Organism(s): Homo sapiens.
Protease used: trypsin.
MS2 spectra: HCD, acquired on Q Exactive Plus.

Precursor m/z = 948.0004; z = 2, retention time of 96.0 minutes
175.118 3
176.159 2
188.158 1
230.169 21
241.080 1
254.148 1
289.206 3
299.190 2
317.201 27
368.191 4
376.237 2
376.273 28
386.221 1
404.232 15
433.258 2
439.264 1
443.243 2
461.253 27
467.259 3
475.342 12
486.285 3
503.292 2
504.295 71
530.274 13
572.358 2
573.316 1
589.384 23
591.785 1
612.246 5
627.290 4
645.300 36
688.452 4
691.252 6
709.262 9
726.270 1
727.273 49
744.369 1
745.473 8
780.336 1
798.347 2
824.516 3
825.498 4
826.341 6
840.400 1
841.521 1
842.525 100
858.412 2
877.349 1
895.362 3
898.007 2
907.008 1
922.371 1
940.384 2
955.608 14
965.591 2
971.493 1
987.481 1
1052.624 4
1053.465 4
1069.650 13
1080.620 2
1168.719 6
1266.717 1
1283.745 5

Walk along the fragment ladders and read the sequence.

A neutral mass of 1893.986 Da follows from the precursor at m/z 948.0004 with charge 2+.

y ladder (C-terminus first), start = water + proton (19.018):
y1 376.273: +357.255 = K(+229.16)
y2 475.342: +99.069 = V
y3 589.384: +114.042 = N
y4 688.452: +99.068 = V
y5 745.473: +57.021 = G
y6 842.525: +97.052 = P
y7 955.608: +113.083 = L/I
y8 1069.650: +114.042 = N
y9 1168.719: +99.069 = V
y10 1283.745: +115.026 = D
What remains between the final y ion and the whole peptide (MH+)? 611.25 = an unresolved gap

Starting from a proton (1.007), the b series reads from the N-terminus:
b1 317.201: +316.194 = S with the terminal +229.16
b2 404.232: +87.031 = S
b3 461.253: +57.021 = G
b4 612.246: +150.993 = C(+47.98)
b5 727.273: +115.027 = D
b6 826.341: +99.068 = V
b7 940.384: +114.043 = N
b8 1053.465: +113.081 = L/I

(+229.16)-SSGC(+47.98)DVNLPGVNVK(+229.16) is the matched peptide, and its calculated mass is 1893.987 Da. Caveat: nothing in these steps tells L from I.

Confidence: 0.90
Fragment ions: y1 (376.273) | y2 (475.342) | y3 (589.384) | y4 (688.452) | y5 (745.473) | y6 (842.525) | y7 (955.608) | y8 (1069.650) | y9 (1168.719) | y10 (1283.745) | b1 (317.201) | b2 (404.232) | b3 (461.253) | b4 (612.246) | b5 (727.273) | b6 (826.341) | b7 (940.384) | b8 (1053.465) | y3-NH3 (572.358) | y6-NH3 (825.498) | y8-NH3 (1052.624) | y10-NH3 (1266.717) | b2-H2O (386.221) | b3-H2O (443.243) | b5-H2O (709.262) | b7-H2O (922.371) | a1 (289.206) | a2 (376.237) | a3 (433.258) | a6 (798.347) | internal-PGV (254.148) | internal-PGVN (368.191) | internal-PGVNV (467.259) | intact tag (230.169)